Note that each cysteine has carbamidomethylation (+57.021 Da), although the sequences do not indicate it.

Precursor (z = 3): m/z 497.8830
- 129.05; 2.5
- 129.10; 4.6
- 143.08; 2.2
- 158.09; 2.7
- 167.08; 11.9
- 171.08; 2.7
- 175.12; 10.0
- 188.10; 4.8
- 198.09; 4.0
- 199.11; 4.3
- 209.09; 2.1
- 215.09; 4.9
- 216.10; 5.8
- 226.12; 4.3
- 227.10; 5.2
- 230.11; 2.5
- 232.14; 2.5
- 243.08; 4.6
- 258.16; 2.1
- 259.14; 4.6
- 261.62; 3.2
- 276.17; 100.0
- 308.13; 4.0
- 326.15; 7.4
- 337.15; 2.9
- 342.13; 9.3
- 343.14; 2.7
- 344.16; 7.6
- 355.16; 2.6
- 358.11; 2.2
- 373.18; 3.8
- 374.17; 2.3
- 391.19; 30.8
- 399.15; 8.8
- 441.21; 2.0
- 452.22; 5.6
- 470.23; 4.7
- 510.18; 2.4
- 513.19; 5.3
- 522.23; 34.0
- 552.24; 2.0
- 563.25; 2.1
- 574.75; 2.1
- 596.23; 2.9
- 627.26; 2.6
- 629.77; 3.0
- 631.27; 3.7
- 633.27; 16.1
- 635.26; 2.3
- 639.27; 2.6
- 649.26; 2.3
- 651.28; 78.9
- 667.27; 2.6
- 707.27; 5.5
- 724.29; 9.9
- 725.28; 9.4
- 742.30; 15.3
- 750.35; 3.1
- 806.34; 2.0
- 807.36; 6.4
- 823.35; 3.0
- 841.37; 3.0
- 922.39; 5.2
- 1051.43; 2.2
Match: NTQPEDGVEMDTR
Est. probability: 99%
Also possible: -
PTMs: none | Molecular formula: C58H94N18O26S | Monoisotopic mass: 1490.6307 Da | Mass error: -2.4 ppm | Explained intensity: 81% | Protein match: Leukocyte immunoglobulin-like receptor subfamily B member 4 (LILRB4, Q8NHJ6) | Location: 335-347 | Species: Homo sapiens | Measured neutral mass: 1490.627 Da | Residues whose order the peaks leave open: N1-T2
Ions assigned: 158.09 [y1-NH3] | 175.12 [y1] | 188.10 [a2] | 198.09 [b2-H2O] | 199.11 [int. PE-CO] | 209.09 [int. PE-H2O] | 216.10 [b2] | 226.12 [int. QP] | 227.10 [int. PE] | 230.11 [int. TQ] | 258.16 [y2-H2O] | 259.14 [y2-NH3] | 261.62 [y4 2+] | 276.17 [y2] | 337.15 [int. QPE-H2O] | 342.13 [int. PED] | 344.16 [b3] | 355.16 [int. QPE] | 373.18 [y3-H2O] | 374.17 [y3-NH3] | 391.19 [y3] | 399.15 [int. PEDG] | 441.21 [b4] | 522.23 [y4] | 552.24 [b5-H2O] | 574.75 [y10 2+] | 629.77 [y11-H2O 2+] | 633.27 [y5-H2O] | 651.28 [y5] | 667.27 [b6-H2O] | 724.29 [b7-H2O] | 725.28 [b7-NH3] | 742.30 [b7] | 750.35 [y6] | 807.36 [y7] | 823.35 [b8-H2O] | 841.37 [b8] | 922.39 [y8] | 1051.43 [y9]

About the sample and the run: Species of origin: Homo sapiens. The peptides come from proteins digested with trypsin. Fragmentation was done with HCD.